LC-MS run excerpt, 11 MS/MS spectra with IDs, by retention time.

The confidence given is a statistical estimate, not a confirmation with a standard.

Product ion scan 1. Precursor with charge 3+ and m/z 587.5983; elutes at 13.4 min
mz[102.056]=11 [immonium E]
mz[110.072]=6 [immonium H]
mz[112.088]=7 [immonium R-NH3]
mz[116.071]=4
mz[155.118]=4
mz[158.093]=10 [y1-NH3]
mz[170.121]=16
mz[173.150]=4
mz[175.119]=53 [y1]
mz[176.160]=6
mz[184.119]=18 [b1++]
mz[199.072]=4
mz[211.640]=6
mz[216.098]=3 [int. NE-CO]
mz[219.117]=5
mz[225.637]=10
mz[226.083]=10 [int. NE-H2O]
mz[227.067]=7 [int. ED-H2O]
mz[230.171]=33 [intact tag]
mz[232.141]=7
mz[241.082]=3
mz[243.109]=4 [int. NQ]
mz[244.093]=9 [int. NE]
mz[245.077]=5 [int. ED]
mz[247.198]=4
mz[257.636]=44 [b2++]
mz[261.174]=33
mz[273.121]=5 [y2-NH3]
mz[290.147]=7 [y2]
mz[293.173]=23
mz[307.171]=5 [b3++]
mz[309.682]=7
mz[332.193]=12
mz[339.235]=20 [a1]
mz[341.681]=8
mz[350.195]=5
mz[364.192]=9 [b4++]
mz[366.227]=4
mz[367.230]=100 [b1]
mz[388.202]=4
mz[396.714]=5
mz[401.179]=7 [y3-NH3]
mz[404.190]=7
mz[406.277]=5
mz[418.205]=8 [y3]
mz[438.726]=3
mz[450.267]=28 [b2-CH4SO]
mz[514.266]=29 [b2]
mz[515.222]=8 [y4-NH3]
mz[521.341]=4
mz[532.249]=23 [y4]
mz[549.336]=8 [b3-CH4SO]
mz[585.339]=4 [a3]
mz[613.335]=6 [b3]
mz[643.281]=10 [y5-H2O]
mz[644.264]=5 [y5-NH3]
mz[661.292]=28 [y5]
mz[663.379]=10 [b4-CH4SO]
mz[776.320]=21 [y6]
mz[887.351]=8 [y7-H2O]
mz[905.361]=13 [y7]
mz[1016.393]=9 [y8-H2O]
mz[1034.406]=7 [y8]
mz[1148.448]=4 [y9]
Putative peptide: (tmt)-HM(ox)VNEEDENQDR
How sure: 0.99
Chemical formula: C66[13C]4H110N21[15N]O29S; Precursor mass error: +5.5 ppm; Share of listed intensity explained: 76%

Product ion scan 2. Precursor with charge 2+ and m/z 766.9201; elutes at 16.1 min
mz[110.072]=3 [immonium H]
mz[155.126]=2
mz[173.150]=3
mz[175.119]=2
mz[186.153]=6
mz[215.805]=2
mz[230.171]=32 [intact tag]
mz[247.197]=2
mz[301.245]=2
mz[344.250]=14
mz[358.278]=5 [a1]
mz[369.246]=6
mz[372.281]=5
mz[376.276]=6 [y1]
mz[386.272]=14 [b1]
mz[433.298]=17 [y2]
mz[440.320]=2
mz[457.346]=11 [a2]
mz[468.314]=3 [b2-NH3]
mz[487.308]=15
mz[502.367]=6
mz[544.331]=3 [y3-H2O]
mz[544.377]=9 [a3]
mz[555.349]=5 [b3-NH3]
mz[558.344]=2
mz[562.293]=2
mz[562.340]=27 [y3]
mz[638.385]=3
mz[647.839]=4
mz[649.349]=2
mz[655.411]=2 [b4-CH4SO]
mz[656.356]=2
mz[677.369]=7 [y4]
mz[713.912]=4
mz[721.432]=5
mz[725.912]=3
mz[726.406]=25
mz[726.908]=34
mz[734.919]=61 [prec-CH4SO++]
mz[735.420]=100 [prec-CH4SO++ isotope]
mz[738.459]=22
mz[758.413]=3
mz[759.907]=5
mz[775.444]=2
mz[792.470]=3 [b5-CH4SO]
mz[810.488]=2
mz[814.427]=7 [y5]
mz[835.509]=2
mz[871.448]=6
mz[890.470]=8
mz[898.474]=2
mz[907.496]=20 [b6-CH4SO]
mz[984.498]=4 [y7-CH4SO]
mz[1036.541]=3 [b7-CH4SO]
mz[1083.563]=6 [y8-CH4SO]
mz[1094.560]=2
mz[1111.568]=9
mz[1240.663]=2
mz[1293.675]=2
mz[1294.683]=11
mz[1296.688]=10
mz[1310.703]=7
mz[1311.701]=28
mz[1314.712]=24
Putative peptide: (tmt)-RVSM(ox)HDEGK(tmt)
How sure: 0.99
Chemical formula: C58[13C]8H111N17[15N]2O20S; Precursor mass error: +4.8 ppm; Share of listed intensity explained: 53%

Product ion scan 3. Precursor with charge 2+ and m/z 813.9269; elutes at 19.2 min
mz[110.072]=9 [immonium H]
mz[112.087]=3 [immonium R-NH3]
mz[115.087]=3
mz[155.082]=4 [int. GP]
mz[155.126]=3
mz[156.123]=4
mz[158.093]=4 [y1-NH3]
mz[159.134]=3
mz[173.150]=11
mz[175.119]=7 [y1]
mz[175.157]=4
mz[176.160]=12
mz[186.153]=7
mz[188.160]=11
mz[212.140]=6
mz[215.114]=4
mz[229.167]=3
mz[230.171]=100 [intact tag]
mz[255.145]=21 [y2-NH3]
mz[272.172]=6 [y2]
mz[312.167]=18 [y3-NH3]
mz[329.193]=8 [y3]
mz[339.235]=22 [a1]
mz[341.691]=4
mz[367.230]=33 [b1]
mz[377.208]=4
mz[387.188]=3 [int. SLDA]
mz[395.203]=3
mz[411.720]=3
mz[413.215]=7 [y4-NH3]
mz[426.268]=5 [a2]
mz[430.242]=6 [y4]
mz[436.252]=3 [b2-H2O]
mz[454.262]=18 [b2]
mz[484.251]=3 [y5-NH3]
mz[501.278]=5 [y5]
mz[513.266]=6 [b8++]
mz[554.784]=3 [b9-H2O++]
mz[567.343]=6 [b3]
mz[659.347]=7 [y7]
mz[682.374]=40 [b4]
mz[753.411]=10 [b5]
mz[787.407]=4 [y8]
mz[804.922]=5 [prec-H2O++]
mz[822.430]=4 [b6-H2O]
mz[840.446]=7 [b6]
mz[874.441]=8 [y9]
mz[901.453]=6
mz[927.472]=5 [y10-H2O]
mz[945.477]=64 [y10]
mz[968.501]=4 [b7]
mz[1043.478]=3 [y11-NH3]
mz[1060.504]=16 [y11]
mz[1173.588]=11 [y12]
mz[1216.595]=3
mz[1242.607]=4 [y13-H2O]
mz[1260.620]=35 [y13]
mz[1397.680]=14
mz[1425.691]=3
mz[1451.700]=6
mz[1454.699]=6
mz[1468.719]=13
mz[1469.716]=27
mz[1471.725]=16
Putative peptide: (tmt)-HSLDASQGTATGPR
How sure: 0.99
Chemical formula: C64[13C]4H112N21[15N]O24; Precursor mass error: +4.2 ppm; Share of listed intensity explained: 74%

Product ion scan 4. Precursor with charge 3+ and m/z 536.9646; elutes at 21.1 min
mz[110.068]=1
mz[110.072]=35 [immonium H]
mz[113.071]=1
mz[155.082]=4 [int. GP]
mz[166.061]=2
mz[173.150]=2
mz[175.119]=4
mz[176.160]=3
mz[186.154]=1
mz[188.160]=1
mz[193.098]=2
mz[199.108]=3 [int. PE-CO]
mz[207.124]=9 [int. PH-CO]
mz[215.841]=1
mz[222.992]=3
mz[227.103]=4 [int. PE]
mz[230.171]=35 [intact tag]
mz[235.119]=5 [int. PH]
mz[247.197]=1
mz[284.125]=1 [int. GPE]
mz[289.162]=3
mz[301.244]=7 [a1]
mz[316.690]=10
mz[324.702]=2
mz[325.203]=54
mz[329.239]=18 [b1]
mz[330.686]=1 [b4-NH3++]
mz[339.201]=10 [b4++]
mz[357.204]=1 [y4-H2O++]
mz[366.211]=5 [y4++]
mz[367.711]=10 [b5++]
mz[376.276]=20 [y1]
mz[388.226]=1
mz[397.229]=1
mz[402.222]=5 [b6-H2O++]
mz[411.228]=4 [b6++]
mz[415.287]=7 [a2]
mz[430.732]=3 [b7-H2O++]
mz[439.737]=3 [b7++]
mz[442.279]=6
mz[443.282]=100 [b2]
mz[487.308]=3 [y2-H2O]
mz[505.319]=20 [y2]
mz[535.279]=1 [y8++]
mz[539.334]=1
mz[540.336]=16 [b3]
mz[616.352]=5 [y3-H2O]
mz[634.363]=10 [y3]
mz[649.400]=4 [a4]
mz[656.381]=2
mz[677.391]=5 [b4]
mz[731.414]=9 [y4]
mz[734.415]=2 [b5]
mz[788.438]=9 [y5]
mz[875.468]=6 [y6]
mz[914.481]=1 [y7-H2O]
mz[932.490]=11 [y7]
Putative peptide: (tmt)-VNPHGSGPEEK(tmt)
How sure: 0.99
Chemical formula: C64[13C]8H115N17[15N]2O22; Precursor mass error: +2.9 ppm; Share of listed intensity explained: 79%

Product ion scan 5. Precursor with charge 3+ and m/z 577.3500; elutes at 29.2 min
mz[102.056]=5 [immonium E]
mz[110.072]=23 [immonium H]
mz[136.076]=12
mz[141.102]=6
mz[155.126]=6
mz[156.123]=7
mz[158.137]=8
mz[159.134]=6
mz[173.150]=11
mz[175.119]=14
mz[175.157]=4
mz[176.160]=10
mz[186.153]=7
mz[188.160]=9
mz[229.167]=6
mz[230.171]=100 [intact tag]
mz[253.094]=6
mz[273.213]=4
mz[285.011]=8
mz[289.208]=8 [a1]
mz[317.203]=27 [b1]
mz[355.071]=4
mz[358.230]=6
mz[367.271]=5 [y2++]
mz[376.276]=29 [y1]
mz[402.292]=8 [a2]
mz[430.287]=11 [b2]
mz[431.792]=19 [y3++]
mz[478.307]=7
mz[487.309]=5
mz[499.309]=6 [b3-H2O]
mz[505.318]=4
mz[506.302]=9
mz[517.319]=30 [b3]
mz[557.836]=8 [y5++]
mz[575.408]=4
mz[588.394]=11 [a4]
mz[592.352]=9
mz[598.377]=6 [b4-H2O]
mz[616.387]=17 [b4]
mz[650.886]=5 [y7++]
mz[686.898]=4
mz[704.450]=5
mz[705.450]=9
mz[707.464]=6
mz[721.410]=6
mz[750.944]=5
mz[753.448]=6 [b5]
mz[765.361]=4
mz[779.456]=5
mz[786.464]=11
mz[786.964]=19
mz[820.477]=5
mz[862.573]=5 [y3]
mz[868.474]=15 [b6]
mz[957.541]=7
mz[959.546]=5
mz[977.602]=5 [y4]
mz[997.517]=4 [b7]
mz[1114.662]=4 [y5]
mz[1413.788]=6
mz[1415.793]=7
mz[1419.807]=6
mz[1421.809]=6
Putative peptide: (tmt)-SISVHDEK(tmt)K(tmt)
How sure: 0.90
Chemical formula: C68[13C]12H135N16[15N]3O22; Precursor mass error: -3.5 ppm; Share of listed intensity explained: 55%

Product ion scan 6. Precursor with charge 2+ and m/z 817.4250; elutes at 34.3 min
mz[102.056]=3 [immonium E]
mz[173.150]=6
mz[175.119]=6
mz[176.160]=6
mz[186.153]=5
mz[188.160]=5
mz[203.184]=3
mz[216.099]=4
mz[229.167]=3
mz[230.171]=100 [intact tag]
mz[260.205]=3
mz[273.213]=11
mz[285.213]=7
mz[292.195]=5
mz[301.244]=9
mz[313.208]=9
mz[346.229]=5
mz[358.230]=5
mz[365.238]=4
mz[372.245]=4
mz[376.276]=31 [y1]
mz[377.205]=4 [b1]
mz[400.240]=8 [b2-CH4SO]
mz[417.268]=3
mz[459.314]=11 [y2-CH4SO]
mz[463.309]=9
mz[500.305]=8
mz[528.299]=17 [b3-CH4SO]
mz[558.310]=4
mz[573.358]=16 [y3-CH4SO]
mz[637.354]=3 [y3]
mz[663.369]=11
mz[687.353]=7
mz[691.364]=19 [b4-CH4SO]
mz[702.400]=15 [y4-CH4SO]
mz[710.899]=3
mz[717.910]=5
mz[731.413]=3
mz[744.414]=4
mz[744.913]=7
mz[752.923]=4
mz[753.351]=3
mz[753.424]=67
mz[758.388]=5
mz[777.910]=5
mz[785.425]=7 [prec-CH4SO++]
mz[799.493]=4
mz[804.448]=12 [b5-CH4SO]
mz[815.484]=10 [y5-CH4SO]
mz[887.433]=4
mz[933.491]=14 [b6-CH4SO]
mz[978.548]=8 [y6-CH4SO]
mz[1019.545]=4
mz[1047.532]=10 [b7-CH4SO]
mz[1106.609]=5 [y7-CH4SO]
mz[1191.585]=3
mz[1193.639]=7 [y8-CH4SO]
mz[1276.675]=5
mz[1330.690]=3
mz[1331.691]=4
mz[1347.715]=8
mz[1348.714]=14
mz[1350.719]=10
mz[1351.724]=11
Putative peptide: (tmt)-M(ox)SQYLENM(ox)K(tmt)
How sure: 0.90
Chemical formula: C64[13C]8H118N14[15N]2O22S2; Precursor mass error: +6.0 ppm; Share of listed intensity explained: 48%

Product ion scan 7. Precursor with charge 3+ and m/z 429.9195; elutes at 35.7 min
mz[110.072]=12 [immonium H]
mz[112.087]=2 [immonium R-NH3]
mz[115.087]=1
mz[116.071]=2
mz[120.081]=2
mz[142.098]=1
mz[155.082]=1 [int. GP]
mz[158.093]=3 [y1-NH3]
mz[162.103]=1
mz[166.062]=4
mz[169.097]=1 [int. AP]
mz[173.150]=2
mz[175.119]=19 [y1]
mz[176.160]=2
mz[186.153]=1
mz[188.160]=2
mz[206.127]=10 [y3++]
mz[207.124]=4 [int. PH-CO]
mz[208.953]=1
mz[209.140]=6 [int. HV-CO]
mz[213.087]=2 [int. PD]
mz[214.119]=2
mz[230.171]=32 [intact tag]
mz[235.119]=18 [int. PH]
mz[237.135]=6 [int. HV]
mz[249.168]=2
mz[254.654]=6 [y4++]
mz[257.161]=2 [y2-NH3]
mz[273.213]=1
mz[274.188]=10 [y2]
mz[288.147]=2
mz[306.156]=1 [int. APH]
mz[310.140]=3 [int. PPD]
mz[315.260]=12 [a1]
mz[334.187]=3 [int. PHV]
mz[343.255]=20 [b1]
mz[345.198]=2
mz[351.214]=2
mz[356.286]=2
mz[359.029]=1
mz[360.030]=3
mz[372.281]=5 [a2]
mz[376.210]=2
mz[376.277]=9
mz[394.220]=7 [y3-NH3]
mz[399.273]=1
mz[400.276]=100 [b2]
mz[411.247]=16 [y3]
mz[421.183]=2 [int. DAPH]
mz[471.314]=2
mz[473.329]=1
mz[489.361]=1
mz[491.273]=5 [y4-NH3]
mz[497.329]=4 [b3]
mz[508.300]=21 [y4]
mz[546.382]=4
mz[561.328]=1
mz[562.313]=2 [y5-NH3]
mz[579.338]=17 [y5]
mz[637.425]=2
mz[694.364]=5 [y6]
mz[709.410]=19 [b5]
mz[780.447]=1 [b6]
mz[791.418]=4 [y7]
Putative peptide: (tmt)-LGPPDAPHVR
How sure: 0.99
Chemical formula: C55[13C]4H95N16[15N]O15; Precursor mass error: +5.3 ppm; Share of listed intensity explained: 86%

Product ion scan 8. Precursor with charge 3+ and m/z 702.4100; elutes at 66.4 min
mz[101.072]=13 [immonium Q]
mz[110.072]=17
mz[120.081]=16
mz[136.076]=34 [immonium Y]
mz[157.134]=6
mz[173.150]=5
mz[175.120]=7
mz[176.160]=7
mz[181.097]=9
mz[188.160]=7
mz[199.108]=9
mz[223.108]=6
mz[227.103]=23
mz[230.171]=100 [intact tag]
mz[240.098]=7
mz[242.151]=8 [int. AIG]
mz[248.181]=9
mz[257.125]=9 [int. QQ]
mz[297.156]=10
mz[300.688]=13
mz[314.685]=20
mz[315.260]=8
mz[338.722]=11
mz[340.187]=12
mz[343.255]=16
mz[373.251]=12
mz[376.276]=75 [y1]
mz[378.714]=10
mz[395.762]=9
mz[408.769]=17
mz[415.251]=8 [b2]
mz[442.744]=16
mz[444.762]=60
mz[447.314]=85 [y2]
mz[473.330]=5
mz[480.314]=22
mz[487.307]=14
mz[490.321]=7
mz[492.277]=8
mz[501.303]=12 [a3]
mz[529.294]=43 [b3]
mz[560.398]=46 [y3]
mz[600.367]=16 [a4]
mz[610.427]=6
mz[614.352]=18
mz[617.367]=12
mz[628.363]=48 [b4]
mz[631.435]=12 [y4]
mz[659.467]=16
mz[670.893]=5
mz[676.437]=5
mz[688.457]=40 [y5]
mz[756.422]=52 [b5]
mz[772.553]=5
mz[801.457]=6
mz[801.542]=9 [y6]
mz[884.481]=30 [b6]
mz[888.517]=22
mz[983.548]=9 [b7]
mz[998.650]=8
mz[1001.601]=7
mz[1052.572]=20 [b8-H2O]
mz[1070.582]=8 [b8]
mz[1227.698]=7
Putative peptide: (tmt)-GQNVQQVSYAIGALAK(tmt)
How sure: 0.99
Chemical formula: C88[13C]8H159N23[15N]2O27; Precursor mass error: +1.7 ppm; Share of listed intensity explained: 57%

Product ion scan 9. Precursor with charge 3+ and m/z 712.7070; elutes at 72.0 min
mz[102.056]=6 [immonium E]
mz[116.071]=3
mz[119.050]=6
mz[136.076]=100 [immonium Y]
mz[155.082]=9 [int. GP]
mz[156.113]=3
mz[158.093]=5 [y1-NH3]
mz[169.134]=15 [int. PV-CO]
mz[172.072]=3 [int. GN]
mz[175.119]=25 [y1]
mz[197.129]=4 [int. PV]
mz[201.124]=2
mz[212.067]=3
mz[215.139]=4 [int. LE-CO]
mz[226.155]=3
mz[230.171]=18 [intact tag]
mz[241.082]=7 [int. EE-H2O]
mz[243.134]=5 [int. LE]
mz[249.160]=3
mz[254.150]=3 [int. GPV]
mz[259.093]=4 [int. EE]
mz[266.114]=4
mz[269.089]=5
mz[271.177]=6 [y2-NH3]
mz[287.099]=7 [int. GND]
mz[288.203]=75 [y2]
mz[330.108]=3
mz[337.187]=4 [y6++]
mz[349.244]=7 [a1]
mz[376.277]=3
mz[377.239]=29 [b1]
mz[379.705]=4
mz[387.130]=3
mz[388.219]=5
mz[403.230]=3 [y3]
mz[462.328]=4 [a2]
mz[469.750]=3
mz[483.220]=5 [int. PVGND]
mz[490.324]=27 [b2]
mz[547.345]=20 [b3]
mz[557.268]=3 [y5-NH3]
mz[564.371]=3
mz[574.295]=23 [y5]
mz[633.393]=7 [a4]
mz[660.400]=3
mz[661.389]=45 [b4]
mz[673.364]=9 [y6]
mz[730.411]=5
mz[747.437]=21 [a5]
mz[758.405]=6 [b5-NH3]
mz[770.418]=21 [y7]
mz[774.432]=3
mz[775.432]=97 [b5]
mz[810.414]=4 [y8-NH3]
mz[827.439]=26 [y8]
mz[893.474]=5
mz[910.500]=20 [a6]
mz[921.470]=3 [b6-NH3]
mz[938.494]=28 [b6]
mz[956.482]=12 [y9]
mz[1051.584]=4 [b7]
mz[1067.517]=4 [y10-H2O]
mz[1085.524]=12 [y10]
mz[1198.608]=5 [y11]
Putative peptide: (tmt)-FLGNNYLEEGPVGNDIR
How sure: 0.99
Chemical formula: C92[13C]4H147N24[15N]O30; Precursor mass error: +6.6 ppm; Share of listed intensity explained: 91%

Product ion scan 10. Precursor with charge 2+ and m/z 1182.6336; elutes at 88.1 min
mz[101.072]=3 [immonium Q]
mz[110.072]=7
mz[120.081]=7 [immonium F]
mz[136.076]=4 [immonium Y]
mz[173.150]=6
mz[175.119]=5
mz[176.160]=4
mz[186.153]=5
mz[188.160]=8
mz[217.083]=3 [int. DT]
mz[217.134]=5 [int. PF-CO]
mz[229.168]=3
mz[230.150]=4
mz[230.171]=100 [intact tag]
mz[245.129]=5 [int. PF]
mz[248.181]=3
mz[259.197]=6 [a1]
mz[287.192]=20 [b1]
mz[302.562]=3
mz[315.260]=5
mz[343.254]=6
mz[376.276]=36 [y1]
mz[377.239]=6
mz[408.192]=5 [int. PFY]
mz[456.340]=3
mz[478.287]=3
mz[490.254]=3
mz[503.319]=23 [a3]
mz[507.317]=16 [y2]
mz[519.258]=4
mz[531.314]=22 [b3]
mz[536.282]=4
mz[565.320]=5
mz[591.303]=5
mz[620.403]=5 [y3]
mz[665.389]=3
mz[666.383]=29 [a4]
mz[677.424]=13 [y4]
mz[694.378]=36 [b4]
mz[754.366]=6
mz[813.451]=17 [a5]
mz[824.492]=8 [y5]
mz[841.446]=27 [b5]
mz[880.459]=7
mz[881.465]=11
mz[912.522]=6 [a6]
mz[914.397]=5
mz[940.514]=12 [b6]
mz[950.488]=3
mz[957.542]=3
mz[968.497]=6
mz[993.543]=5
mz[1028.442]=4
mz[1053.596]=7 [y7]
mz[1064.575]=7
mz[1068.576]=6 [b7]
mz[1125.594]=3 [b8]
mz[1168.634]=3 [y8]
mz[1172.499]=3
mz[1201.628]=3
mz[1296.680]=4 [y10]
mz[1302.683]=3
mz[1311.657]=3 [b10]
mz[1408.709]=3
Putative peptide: (tmt)-GPFYFVQGADTQFGLMK(tmt)
How sure: 0.99
Chemical formula: C106[13C]8H168N22[15N]2O28S; Precursor mass error: +5.8 ppm; Share of listed intensity explained: 73%

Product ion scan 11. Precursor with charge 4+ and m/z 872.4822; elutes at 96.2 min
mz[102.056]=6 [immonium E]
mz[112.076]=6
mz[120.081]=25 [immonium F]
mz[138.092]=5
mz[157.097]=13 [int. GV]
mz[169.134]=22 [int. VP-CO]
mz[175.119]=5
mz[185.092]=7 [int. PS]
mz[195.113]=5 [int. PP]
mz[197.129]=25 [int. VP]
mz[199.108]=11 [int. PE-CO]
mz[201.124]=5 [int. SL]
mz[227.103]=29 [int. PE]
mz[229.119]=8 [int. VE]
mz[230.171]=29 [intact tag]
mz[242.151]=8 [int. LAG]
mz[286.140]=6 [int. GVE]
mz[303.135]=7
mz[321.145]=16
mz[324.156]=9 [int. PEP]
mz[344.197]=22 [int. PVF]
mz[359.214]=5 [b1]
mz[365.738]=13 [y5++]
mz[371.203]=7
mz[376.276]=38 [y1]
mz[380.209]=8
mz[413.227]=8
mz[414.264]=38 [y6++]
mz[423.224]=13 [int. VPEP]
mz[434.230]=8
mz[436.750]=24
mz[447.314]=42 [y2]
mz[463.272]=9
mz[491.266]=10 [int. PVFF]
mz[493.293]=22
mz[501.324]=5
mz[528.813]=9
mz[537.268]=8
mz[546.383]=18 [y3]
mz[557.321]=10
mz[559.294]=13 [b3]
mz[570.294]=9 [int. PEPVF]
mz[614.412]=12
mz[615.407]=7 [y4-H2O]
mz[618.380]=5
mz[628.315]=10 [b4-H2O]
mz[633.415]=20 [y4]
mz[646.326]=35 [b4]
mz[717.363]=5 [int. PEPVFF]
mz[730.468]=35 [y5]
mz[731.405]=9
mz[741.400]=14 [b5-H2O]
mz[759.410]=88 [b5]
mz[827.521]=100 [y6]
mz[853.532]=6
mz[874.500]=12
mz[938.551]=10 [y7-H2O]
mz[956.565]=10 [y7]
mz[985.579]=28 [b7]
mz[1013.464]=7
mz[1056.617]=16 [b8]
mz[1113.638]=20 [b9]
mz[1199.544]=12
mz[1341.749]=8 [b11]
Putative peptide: (tmt)-EAESLLLAGVEVPEPVFFC(cam)TIEPPSVAK(tmt)
How sure: 0.99
Chemical formula: C155[13C]8H258N32[15N]2O47S; Precursor mass error: +6.4 ppm; Share of listed intensity explained: 79%

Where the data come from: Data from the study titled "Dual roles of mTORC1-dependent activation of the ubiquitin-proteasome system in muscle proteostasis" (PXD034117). The sample analysed here came from Mus musculus. Recorded for this sample: material: skeletal muscle. Digest: trypsin. Run on Q Exactive HF.